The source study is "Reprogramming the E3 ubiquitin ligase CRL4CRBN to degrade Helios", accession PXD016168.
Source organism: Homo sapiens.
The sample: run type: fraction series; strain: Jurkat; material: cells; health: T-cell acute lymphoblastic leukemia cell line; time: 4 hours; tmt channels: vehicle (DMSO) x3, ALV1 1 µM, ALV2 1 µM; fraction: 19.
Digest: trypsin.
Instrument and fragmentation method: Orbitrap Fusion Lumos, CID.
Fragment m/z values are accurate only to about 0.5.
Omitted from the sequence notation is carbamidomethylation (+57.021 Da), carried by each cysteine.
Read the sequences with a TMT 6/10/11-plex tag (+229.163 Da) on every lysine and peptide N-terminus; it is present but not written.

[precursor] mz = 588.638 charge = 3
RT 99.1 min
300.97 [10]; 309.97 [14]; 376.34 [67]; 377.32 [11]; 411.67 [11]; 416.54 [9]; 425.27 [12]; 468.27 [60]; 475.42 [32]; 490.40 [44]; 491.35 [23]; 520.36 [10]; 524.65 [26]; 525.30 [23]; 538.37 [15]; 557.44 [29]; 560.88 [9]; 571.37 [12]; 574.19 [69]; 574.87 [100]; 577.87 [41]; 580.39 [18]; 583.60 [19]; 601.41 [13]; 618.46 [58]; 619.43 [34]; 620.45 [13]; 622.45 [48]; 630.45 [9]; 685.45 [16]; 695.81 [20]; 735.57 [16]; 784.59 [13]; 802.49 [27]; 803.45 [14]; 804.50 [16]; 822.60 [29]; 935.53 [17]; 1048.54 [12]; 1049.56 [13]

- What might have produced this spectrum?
    CPEWMNVQNK	confident, 99%

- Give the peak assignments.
  * 309.97 = y3^2+
* 376.34 = y1
* 377.32 = y1 iso1
* 416.54 = y5^2+
* 490.40 = y2
* 524.65 = b6^2+
* 574.19 = b7^2+
* 574.87 = y7^2+
* 601.41 = y3-17
* 618.46 = y3
* 802.49 = b4
* 803.45 = b4 iso1

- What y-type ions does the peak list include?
  y1, y2, y3, y5 and y7.

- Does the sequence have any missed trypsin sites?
  It has none.